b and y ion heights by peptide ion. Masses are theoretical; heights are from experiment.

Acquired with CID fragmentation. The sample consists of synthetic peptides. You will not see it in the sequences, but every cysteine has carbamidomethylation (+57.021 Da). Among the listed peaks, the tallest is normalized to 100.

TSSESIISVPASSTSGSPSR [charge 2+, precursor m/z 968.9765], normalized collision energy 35
1. 1033.491=100 <y11>
2. 1219.591=18 <y13>
3. 1332.675=10 <y14>
4. 1132.559=9 <y12>
5. 904.462=7 <b9>
6. 865.401=3 <y9>
7. 718.362=3 <b7>
8. 778.369=2 <y8>
9. 605.278=2 <b6>
10. 936.438=2 <y10>
11. 805.394=2 <b8>
12. 359.204=2 <y3>
13. 590.289=1 <y6>
14. 691.337=1 <y7>
15. 1532.792=1 <y16>
16. 503.257=1 <y5>
17. 1445.759=1 <y15>
18. 446.236=1 <y4>
19. 1578.749=1 <b17>
20. 831.421=1 <y17^2>
21. 405.162=1 <b4>
22. 1072.552=1 <b11>
23. 723.383=1 <y15^2>
24. 1001.515=1 <b10>
25. 918.453=1 <y19^2>
26. 874.937=1 <y18^2>
27. 1246.616=1 <b13>
28. 1347.664=1 <b14>
29. 1159.584=1 <b12>
30. 492.194=1 <b5>
31. 1434.696=1 <b15>
32. 610.299=1 <y13^2>
33. 1491.717=1 <b16>
34. 1762.834=1 <b19>
35. 517.249=1 <y11^2>
36. 276.119=1 <b3>
37. 1748.866=1 <y18>
38. 1675.802=1 <b18>
39. 1661.834=1 <y17>

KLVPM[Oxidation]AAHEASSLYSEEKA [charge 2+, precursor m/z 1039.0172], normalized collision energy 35
1. 994.493=100 <b18^2>
2. 868.893=95 <y16^2>
3. 993.519=42 <b9>
4. 930.446=42 <b17^2>
5. 974.970=38 <y18^2>
6. 1736.780=25 <y16>
7. 1350.617=19 <y12>
8. 926.447=19 <y8>
9. 1351.704=17 <b13>
10. 865.925=16 <b16^2>
11. 1013.479=15 <y9>
12. 1213.558=15 <y11>
13. 1514.767=14 <b14>
14. 1084.516=13 <y10>
15. 1421.654=12 <y13>
16. 726.330=12 <y6>
17. 1151.588=10 <b11>
18. 563.267=10 <y5>
19. 864.476=9 <b8>
20. 1730.842=9 <b16>
21. 727.417=9 <b7>
22. 757.887=8 <b14^2>
23. 1492.691=8 <y14>
24. 839.415=7 <y7>
25. 820.367=7 <y15^2>
26. 801.403=6 <b15^2>
27. 341.255=6 <b3>
28. 1064.556=6 <b10>
29. 347.193=5 <y3>
30. 676.356=5 <b13^2>
31. 1238.620=3 <b12>
32. 532.781=3 <b10^2>
33. 576.298=3 <b11^2>
34. 1859.884=2 <b17>
35. 1601.799=2 <b15>
36. 476.235=2 <y4>
37. 438.307=2 <b4>
38. 656.380=1 <b6>
39. 497.263=1 <b9^2>
40. 507.243=1 <y9^2>
41. 711.331=1 <y13^2>
42. 585.343=1 <b5>
43. 607.283=1 <y11^2>
44. 1835.848=1 <y17>

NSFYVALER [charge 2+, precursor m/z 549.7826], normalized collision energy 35
1. 750.414=100 <y6>
2. 897.483=62 <y7>
3. 587.351=53 <y5>
4. 349.151=50 <b3>
5. 488.283=48 <y4>
6. 512.214=26 <b4>
7. 417.246=21 <y3>
8. 611.282=18 <b5>
9. 304.162=17 <y2>
10. 202.082=15 <b2>
11. 449.245=10 <y7^2>
12. 682.320=9 <b6>
13. 795.404=6 <b7>
14. 492.761=6 <y8^2>
15. 924.446=4 <b8>
16. 175.119=3 <y1>
17. 984.515=1 <y8>
18. 375.711=1 <y6^2>
19. 244.645=1 <y4^2>

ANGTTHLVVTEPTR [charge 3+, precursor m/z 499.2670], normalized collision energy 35
1. 373.219=100 <y3>
2. 603.310=67 <y5>
3. 655.857=45 <y12^2>
4. 302.158=37 <y5^2>
5. 702.378=33 <y6>
6. 695.347=26 <b7>
7. 186.087=24 <b2>
8. 351.693=23 <y6^2>
9. 562.291=23 <b11^2>
10. 397.711=12 <b8^2>
11. 401.227=12 <y7^2>
12. 447.246=11 <b9^2>
13. 457.769=9 <y8^2>
14. 502.262=8 <y4>
15. 187.113=8 <y3^2>
16. 794.416=7 <b8>
17. 582.263=6 <b6>
18. 801.446=6 <y7>
19. 627.346=6 <y11^2>
20. 243.109=4 <b3>
21. 893.484=4 <b9>
22. 712.878=4 <y13^2>
23. 526.298=4 <y9^2>
24. 344.156=4 <b4>
25. 175.119=3 <y1>
26. 276.167=3 <y2>
27. 251.635=2 <y4^2>
28. 610.817=2 <b12^2>
29. 576.822=2 <y10^2>
30. 661.341=2 <b13^2>
31. 348.177=2 <b7^2>
32. 291.635=1 <b6^2>
33. 1123.574=1 <b11>
34. 1152.637=1 <y10>

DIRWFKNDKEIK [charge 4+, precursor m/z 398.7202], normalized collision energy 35
1. 455.254=100 <y10^3>
2. 538.270=39 <b8^2>
3. 444.895=37 <b10^3>
4. 260.197=35 <y2>
5. 482.589=32 <b11^3>
6. 389.239=19 <y3>
7. 602.317=17 <b9^2>
8. 385.219=16 <b3>
9. 437.753=16 <y7^2>
10. 147.113=15 <y1>
11. 511.287=13 <y8^2>
12. 259.171=13 <y4^2>
13. 492.949=12 <y11^3>
14. 480.756=12 <b7^2>
15. 666.838=9 <b10^2>
16. 718.367=8 <b5>
17. 373.706=5 <y6^2>
18. 229.118=5 <b2>
19. 341.194=5 <y8^3>
20. 286.153=5 <b4^2>
21. 571.299=5 <b4>
22. 604.327=5 <y9^2>
23. 423.735=4 <b6^2>
24. 746.404=3 <y6>
25. 517.334=3 <y4>
26. 316.684=3 <y5^2>
27. 632.361=3 <y5>
28. 359.182=3 <b8^3>
29. 359.687=3 <b5^2>
30. 195.123=3 <y3^2>
31. 320.840=2 <b7^3>
32. 193.113=2 <b3^2>
33. 173.116=1 <y4^3>
34. 846.462=1 <b6>
35. 292.171=1 <y7^3>
36. 403.221=1 <y9^3>
37. 211.459=1 <y5^3>
38. 682.378=1 <y10^2>
39. 723.380=1 <b11^2>
40. 738.920=1 <y11^2>
41. 282.826=1 <b6^3>
42. 960.505=1 <b7>
43. 874.499=1 <y7>
44. 1075.532=1 <b8>